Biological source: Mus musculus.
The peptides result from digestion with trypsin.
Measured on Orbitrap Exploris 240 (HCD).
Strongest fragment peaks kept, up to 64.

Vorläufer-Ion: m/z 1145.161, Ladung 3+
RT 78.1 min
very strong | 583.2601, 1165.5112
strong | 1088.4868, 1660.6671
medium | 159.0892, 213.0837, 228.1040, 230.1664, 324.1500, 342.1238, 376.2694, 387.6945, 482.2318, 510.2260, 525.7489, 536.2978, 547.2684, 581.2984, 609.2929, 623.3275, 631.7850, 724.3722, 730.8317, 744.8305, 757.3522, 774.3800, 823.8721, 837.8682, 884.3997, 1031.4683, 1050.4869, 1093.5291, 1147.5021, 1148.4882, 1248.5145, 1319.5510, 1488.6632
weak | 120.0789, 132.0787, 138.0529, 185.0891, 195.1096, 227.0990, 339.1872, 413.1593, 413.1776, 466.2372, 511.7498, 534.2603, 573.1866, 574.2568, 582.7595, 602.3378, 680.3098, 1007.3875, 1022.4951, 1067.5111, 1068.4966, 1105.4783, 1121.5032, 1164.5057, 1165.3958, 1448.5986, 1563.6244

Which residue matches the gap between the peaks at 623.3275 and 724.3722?
Observed difference: 101.0447. Matching residue: threonine (T). Residue mass: 101.0477.

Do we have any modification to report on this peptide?
Yes, as follows: a TMT 6/10/11-plex tag on the N-terminus, carbamidomethylation on C18, carbamidomethylation on C21, carbamidomethylation on C24 and a TMT 6/10/11-plex tag on K25.

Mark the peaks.
Imm-F at 120.0789, Imm-W at 159.0892, DP-CO internal at 185.0891, PP internal at 195.1096, DP internal at 213.0837, PE internal at 227.0990, tag ion at 230.1664, PPE internal at 324.1500, EDP internal at 342.1238, y1 at 376.2694, b5(2+) at 387.6945, PDEA internal at 413.1593, PEW internal at 413.1776, PPEW internal at 510.2260, b7(2+) at 525.7489, y2 at 536.2978, PDEAC(cam) internal at 573.1866, b8-H2O(2+) at 574.2568, b8(2+) at 583.2601, b3 at 602.3378, PPEWV internal at 609.2929, y3 at 623.3275, b9(2+) at 631.7850, b10(2+) at 680.3098, y4 at 724.3722, b11(2+) at 744.8305, b5-NH3 at 757.3522, b5 at 774.3800, b12(2+) at 837.8682, y5 at 884.3997, a7 at 1022.4951, y6 at 1031.4683, b7 at 1050.4869, y7 at 1088.4868, b8-H2O at 1147.5021, b8-NH3 at 1148.4882, b8 at 1165.5112, y8 at 1248.5145, y9 at 1319.5510, y10 at 1448.5986, b11 at 1488.6632, y11 at 1563.6244, y12 at 1660.6671

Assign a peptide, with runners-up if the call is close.
(tmt)-TRDGDFEDPPEWVPDEAC(cam)GFC(cam)TSC(cam)K(tmt) (99%)

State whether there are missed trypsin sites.
1 left uncut: after R2.

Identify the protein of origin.
Lateral signaling target protein 2 homolog (Zfyve28, Q6ZPK7), residues 821 to 845.

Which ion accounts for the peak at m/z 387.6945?
The ion at m/z 387.6945 is b5(2+), corresponding to the first 5 residues (TRDGD), charge 2+.